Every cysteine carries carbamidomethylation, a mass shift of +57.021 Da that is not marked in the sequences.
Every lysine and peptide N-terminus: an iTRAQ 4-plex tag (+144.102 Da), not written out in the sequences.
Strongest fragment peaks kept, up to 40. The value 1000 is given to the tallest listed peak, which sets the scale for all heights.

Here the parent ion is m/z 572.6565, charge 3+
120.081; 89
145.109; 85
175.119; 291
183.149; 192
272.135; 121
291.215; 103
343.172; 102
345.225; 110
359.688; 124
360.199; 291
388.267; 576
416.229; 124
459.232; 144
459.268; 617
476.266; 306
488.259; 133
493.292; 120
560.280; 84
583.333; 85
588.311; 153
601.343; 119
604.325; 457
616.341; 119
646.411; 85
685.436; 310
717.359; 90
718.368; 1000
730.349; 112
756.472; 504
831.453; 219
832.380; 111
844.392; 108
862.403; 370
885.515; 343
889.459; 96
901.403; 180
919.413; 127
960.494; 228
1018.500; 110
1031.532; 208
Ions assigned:
718.37: b5
459.27: y4
756.47: y7
604.33: b4
885.52: y8
685.44: y6
476.27: b3
360.20: y3
175.12: y1
960.49: b7
831.45: b6
1031.53: b8
272.14: y2-NH3
345.23: b2
343.17: y3-NH3
145.11: intact tag
First choice: ISMQNLEALLVANR [very high, 99%]
PTMs: only the fixed ones
Formula: C71[13C]3H130N21[15N]O22S
Theoretical neutral mass: 1714.9522 Da
Protein: Testis-specific gene 10 protein (Tsga10, Q6NY15)
Position in protein: 562-575
Neutral mass: 1714.948 Da

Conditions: The sample comes from Mus musculus. The proteins had been digested by trypsin. What were the spectra measured on? Q Exactive.